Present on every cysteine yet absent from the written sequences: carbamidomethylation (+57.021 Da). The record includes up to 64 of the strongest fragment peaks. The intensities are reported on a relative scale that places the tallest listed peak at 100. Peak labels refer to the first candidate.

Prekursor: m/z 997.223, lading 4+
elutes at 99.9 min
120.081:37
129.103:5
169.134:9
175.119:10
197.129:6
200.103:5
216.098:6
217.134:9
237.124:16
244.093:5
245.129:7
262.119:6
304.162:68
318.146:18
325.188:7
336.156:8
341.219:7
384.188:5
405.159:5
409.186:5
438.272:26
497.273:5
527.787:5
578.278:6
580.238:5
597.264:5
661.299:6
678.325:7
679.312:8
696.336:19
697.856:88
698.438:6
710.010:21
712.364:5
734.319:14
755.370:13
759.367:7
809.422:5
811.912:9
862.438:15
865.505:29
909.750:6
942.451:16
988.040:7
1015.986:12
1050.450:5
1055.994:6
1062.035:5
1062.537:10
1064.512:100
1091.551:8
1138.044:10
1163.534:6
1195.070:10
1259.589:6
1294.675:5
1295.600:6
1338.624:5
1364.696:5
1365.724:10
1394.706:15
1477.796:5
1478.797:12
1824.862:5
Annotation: 175.119 is y1 +R | 304.162 is y2 +E | 712.364 is y6 | 527.787 is y9++ +SRV | 1394.706 is y12 +PNE | 697.856 is y12++ | 755.370 is y13++ +D | 811.912 is y14++ +I | 862.438 is y15++ +T | 942.451 is y16++ +C | 1015.986 is y17++ +F | 1064.512 is y18++ +P | 710.010 is y18+++ | 1138.044 is y19++ +F | 1195.070 is y20++ +N | 1259.589 is y21++ +E | 1338.624 is y23++ +SA | 336.156 is b3 +STF | 597.264 is b5 +FN | 696.336 is b6 +V | 809.422 is b7 +L | 1055.994 is y18-NH3++ | 318.146 is b3-H2O | 580.238 is b5-NH3 | 678.325 is b6-H2O | 679.312 is b6-NH3 | 169.134 is int VP-CO | 197.129 is int VP | 200.103 is int QA | 216.098 is int TN | 217.134 is int FP-CO | 244.093 is int EN | 245.129 is int FP | 262.119 is int FN | 405.159 is int PFC | 409.186 is int FFN | 734.319 is int PFCTID | 120.081 is Imm-F
Peptide matches:
1) STFFNVLTNSQASAENFPFCTIDPNESRVPVPDER - confident, 99%
Chemical formula: C174H261N47O59S | Monoisotopic mass: 3984.8588 Da | Bonds covered: 19 of 34 | Protein's organism: Homo sapiens | Residues whose order the peaks leave open: S1-F3, F4-N5, T8-A12, S13-A14, P24-E26, S27-V29, P30-D33

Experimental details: The sample derives from Homo sapiens. The sample: material: bladder tissue; method: LC-MS/MS, Q Exactive HF. Peptides were generated by digestion with trypsin. The peptide ions were fragmented by HCD.